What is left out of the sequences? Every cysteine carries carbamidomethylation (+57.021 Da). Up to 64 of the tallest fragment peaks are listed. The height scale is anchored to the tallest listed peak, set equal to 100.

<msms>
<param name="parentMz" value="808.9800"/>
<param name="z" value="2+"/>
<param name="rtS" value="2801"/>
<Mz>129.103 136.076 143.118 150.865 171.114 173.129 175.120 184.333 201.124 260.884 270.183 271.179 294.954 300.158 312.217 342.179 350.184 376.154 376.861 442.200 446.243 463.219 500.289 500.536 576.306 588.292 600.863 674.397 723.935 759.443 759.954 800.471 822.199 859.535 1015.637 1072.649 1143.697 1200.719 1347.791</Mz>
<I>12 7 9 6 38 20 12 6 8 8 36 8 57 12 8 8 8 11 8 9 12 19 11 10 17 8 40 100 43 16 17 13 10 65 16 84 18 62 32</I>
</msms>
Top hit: VAVFGAGGVGKSSLVLR
Chance of being right: 99%
Modifications: none; Molecular formula: C73H125N21O20; Monoisotopic mass: 1615.9410 Da; Precursor error: +2.8 ppm; Neutral mass: 1615.945 Da
Fragment ions: 674.397: y14++, 1072.649: y11, 859.535: y8, 1200.719: y13, 723.935: y15++, 600.863: y13++, 171.114: b2, 270.183: b3, 1347.791: y14, 173.129: SL-CO internal, 1143.697: y12, 1015.637: y10, 759.443: y16++, 800.471: precursor-NH3++, 175.120: y1, 143.118: a2, 201.124: SL internal, 271.179: y2-NH3

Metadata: Sampled organism(s): Homo sapiens. Protein digestion was performed with trypsin. Fragmentation type: HCD.